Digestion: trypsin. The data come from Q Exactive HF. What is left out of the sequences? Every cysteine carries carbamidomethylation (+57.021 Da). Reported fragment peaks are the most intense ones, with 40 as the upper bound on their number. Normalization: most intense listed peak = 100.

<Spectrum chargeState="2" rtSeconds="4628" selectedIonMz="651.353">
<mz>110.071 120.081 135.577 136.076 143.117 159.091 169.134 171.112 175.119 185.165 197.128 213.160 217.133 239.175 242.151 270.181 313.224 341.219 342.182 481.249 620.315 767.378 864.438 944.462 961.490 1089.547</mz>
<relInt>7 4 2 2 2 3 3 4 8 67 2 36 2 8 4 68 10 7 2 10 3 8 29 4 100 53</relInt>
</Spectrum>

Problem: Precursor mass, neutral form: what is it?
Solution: Using (m/z − 1.00728) × 2, the mass is 1300.691 Da.

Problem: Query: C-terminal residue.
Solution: Arginine, R.

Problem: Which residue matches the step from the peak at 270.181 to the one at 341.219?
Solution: The gap is 71.038, which matches alanine (A), residue mass 71.037.

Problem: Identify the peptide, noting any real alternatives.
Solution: VLGAPPFSWATR
Probability correct: 99%

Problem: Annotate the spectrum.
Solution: 961.490 y8, 270.181 b3, 185.165 a2, 1089.547 y10, 213.160 b2, 864.438 y7, 313.224 a4, 481.249 y8 2+, 767.378 y6, 175.119 y1, 341.219 b4, 944.462 y8-NH3, 120.081 imm. F, 171.112 int. LG, 242.151 int. LGA, 620.315 y5, 159.091 imm. W, 342.182 int. PPF, 143.117 int. LG-CO

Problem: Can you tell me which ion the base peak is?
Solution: m/z 961.490: y8, the last 8 residues (PPFSWATR), charge 1+.

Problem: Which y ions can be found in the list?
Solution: y1, y5, y6, y7, y8 and y10.

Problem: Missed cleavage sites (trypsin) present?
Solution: Zero missed sites.